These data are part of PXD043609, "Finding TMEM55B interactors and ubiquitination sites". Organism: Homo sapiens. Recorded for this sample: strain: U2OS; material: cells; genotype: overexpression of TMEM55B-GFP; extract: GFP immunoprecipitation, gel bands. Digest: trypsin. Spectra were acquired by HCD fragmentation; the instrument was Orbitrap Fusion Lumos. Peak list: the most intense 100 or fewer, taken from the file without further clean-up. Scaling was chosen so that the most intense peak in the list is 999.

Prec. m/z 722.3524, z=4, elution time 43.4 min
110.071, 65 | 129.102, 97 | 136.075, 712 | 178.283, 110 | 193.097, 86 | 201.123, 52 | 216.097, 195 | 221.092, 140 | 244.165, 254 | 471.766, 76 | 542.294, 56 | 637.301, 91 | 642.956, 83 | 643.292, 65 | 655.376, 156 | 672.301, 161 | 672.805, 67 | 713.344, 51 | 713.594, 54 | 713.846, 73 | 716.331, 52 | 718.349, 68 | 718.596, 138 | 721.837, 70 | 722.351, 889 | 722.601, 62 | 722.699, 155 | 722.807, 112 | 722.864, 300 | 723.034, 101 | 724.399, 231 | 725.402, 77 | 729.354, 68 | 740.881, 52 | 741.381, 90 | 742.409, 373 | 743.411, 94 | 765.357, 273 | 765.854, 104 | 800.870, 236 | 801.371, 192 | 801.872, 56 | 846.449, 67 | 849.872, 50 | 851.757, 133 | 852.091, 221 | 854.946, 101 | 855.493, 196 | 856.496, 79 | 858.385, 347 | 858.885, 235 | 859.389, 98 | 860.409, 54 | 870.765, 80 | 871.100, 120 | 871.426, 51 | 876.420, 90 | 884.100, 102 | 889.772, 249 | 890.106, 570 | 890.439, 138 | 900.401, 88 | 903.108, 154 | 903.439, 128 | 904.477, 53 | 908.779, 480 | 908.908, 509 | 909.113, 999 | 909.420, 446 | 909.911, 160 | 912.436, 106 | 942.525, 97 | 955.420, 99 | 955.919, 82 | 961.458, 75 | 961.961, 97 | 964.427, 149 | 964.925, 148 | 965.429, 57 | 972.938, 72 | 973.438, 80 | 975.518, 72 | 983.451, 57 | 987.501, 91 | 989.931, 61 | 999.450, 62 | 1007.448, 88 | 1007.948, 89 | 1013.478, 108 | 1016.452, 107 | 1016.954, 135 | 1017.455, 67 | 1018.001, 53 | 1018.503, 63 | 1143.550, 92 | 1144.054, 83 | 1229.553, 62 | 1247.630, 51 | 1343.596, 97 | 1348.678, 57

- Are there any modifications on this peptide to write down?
  No, none.

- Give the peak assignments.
  244.17  y2+
729.35  y6+
876.42  y7+
1013.48  y8+
1229.55  y10+
1343.60  y11+
672.30  y11++
765.36  y13++
800.87  y14++
858.39  y15++
908.91  y16++
972.94  y17++
1016.45  y18++
542.29  b6+
655.38  b7+
742.41  b8+
855.49  b9+
942.53  b10+
471.77  b10++
129.10  y1-H2O+
849.87  y15-NH3++
900.40  y16-NH3++
964.43  y17-NH3++
1007.45  y18-H2O++
724.40  b8-H2O+
722.35  precursor++++
110.07  imm H
672.81  y11++ iso1
722.60  precursor++++ iso1
725.40  b8-H2O+ iso1
743.41  b8+ iso1
765.85  y13++ iso1
801.37  y14++ iso1
801.87  y14++ iso2
856.50  b9+ iso1
858.89  y15++ iso1
859.39  y15++ iso2
964.93  y17-NH3++ iso1
965.43  y17-NH3++ iso2
973.44  y17++ iso1
1007.95  y18-H2O++ iso1
1016.95  y18++ iso1
1017.46  y18++ iso2

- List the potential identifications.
  AGGKVELSLSQTDASVNSEHFNQNEPK
Match confidence: 99%
Lower-ranked matches: none in contention

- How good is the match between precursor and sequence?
  The deviation from the calculated m/z of 722.3521 is +0.5 ppm.

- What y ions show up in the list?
  y2, y6, y7, y8, y10, y11, y13, y14, y15, y16, y17 and y18.